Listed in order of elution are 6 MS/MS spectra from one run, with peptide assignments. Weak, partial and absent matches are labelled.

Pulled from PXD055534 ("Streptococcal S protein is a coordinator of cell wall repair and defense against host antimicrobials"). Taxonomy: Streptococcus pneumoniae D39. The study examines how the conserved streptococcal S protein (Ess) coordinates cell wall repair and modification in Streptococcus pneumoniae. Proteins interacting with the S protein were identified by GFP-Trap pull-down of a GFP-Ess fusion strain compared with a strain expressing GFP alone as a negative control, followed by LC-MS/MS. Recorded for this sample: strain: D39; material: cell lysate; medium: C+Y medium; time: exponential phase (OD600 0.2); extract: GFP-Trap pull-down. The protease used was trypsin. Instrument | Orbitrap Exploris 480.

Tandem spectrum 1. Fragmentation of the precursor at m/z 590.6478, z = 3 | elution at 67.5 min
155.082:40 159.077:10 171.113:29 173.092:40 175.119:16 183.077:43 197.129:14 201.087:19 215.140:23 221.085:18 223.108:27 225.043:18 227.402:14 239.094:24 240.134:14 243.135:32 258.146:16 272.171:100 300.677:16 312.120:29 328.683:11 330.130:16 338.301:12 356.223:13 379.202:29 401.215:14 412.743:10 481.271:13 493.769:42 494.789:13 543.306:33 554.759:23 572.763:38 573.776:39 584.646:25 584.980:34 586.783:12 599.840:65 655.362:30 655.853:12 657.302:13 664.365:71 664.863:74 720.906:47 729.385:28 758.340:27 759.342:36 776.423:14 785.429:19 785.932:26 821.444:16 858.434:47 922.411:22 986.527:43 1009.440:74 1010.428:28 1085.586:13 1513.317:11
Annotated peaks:
  175.12 y1 +R
  272.17 y2 +P
  401.22 y3 +E
  300.68 y5++ +AK
  729.39 y6 +E
  858.43 y7 +E
  986.53 y8 +K
  493.77 y8++
  1085.59 y9 +V
  543.31 y9++
  599.84 y10++ +L
  664.37 y11++ +E
  720.91 y12++ +L
  785.43 y13++ +E
  201.09 b2 +EA
  330.13 b3 +E
  655.36 y11-H2O++
  655.85 y11-NH3++
  776.42 y13-H2O++
  183.08 b2-H2O
  312.12 b3-H2O
  173.09 a2
  584.65 precursor-H2O+++
  215.14 EL-CO internal
  240.13 KE-H2O internal
  243.14 EL internal
  258.15 KE internal
  584.98 precursor-H2O+++ isotope
  664.86 y11++ isotope
  785.93 y13++ isotope
Leading candidate: EAELELVKEEAKEPR
Conf.: 0.99

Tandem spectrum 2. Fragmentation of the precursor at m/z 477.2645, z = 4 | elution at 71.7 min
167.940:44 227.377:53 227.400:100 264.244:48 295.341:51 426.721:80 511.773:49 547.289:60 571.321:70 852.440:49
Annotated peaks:
  571.32 y5
  852.44 y8 +SGH
  426.72 y8++
  511.77 y10++ +AV
  547.29 y11++ +A
Leading candidate: IKEVTELAAVSGHEAPVR
Conf.: 0.60

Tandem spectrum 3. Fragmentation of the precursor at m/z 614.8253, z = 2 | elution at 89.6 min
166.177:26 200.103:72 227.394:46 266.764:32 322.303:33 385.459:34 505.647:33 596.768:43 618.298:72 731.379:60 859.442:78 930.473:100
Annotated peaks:
  618.30 y5
  731.38 y6 +L
  859.44 y7 +Q
  930.47 y8 +A
  200.10 b3 +AGA
Leading candidate: AGAVAQLAEWGR
Conf.: 0.90

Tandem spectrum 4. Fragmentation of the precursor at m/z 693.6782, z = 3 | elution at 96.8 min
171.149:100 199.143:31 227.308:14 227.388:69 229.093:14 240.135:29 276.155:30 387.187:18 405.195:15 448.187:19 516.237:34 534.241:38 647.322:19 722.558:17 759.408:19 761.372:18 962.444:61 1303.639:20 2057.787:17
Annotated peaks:
  276.16 y2 +KE
  405.20 y3 +E
  534.24 y4 +E
  647.32 y5 +I
  761.37 y6 +N
  962.44 y8 +SN
  199.14 b2 +VV
  759.41 b7
  387.19 y3-H2O
  516.24 y4-H2O
  171.15 a2
  229.09 NN internal
Leading candidate: VVFGENIGTTVSNNIEEKE
Conf.: 0.90

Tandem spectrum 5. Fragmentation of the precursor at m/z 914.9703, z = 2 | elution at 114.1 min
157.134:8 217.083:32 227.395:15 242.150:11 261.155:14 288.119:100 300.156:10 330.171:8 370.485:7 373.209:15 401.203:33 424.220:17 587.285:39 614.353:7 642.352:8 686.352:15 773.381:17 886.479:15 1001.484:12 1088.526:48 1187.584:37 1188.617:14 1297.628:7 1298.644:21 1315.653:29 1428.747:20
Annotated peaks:
  261.16 y2 +NK
  424.22 y3 +Y
  587.29 y4 +Y
  686.35 y5 +V
  773.38 y6 +S
  886.48 y7 +L
  1001.48 y8 +D
  1088.53 y9 +S
  1187.58 y10 +V
  1315.65 y11 +Q
  1428.75 y12 +L
  217.08 b2 +TD
  288.12 b3 +A
  401.20 b4 +I
  642.35 b6 +LQ
  1297.63 y11-H2O
  1298.64 y11-NH3
  373.21 a4
  614.35 a6
  242.15 LQ internal
  300.16 DAI internal
Leading candidate: TDAILQVSDLSVYYNK
Conf.: 0.99

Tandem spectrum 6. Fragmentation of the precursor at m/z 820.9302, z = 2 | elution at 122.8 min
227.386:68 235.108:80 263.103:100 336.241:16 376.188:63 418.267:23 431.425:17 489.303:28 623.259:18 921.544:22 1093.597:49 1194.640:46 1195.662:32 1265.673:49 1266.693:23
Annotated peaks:
  418.27 y4
  489.30 y5 +A
  921.54 y9
  1093.60 y11 +GD
  1194.64 y12 +T
  1265.67 y13 +A
  263.10 b2 +DF
  376.19 b3 +L
  235.11 a2
Leading candidate: DFLATGDVGYIAASIK
Conf.: 0.90